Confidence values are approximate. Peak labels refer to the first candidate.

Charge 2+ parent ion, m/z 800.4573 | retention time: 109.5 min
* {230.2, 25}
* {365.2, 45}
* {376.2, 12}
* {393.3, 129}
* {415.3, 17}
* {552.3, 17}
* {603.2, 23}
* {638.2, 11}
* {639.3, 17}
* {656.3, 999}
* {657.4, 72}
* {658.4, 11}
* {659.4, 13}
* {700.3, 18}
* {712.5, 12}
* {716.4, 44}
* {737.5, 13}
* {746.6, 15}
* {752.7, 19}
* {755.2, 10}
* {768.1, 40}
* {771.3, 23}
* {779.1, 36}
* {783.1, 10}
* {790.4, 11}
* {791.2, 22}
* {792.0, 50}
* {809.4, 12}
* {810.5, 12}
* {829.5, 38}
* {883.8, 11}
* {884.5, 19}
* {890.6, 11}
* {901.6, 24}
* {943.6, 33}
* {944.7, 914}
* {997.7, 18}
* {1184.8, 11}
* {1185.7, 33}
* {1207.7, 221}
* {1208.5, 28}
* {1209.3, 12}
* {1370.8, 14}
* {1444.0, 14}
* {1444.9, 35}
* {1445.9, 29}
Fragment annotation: y6 (656.3), y7 (771.3), y11 (1207.7), b1 (393.3), b3 (603.2), b4 (716.4), b5 (829.5), b6 (944.7), a1 (365.2), y6 M+1 (657.4)
Proposed sequence: [TMT6plex]-YPLLIDPQGQAR
Reliability: 0.90
Not ruled out: none
Formula: C70[13C]4H119N18[15N]O20 | Mass error: +1.1 ppm | Cleavages seen: 5 of 11 | Taxon: Paratrimastix pyriformis | Observed mass: 1598.900 Da

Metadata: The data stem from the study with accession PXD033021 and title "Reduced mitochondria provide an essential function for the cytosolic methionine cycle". Sample from Paratrimastix pyriformis. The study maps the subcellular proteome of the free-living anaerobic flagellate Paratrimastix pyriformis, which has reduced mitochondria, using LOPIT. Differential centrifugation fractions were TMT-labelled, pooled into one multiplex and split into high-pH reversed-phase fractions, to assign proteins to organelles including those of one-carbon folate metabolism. Sample conditions: material: cells; tmt channels: differential centrifugation subcellular fractions (LOPIT). Digestion enzyme: trypsin. The spectra come from Orbitrap Fusion, and fragmentation was by CID. Fragment masses are of low resolution, good to about 0.5 m/z.